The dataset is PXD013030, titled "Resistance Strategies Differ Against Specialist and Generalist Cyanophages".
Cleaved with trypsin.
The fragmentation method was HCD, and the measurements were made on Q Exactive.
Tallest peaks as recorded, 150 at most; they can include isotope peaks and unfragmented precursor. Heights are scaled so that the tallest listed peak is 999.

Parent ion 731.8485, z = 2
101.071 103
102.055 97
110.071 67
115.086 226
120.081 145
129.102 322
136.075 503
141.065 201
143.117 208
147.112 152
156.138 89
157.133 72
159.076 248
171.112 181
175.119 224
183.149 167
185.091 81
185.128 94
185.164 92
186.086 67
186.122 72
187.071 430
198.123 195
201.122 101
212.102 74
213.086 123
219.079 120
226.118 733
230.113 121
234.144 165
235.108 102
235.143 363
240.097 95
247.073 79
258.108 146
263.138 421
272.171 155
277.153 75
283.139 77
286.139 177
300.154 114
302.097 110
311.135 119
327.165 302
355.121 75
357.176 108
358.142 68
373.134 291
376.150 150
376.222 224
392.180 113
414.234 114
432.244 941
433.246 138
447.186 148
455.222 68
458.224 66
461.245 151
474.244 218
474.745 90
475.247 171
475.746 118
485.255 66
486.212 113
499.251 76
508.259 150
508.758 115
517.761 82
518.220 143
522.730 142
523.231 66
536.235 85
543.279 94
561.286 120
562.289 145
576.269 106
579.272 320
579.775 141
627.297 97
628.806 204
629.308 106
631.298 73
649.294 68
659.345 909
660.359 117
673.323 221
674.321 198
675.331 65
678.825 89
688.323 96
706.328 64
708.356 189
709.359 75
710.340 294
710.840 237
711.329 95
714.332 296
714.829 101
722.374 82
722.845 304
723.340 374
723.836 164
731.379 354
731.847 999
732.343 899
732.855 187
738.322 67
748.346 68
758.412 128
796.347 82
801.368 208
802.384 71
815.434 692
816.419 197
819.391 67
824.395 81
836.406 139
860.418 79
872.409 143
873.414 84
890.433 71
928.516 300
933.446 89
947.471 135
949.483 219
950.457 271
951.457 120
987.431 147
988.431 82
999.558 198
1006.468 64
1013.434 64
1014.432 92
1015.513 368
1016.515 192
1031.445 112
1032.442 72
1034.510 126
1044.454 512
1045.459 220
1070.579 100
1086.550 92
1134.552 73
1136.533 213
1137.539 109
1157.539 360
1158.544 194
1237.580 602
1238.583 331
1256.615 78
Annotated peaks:
| m/z | ion |
|---|---|
| 731.847 | precursor^2 |
| 432.244 | y4 |
| 732.343 | precursor^2 13C |
| 226.118 | b2 |
| 1237.580 | y10 |
| 723.340 | precursor-NH3^2 |
| 1238.583 | y10 13C |
| 129.102 | y1-H2O |
| 722.845 | precursor-H2O^2 |
| 327.165 | b3 |
| 950.457 | y8 |
| 1136.533 | y9 |
| 198.123 | a2 |
| 708.356 | y6 |
| 286.139 | PTS internal |
| 234.144 | y2 |
| 723.836 | precursor-NH3^2 13C |
| 147.112 | y1 |
| 120.081 | immonium F |
| 836.406 | y7 |
| 433.246 | y4 13C |
| 561.286 | y5 |
| 951.457 | y8 13C |
| 414.234 | y4-H2O |
| 1031.445 | b8 |
| 1137.539 | y9 13C |
| 101.071 | immonium Q |
| 102.055 | immonium E |
| 543.279 | y5-H2O |
| 1014.432 | b8-NH3 |
| 709.359 | y6 13C |
| 1032.442 | b8 13C |
| 738.322 | b6-NH3 |
| 819.391 | y7-NH3 |
Match: PQTWNQFEPTSK, 99%
Modifications: none; Molecular formula: C66H95N17O21; Precursor mass error: -4.4 ppm; Intensity explained: 32%; Neutral mass: 1461.682 Da; Residues whose order the peaks leave open: P1-Q2, P9-T10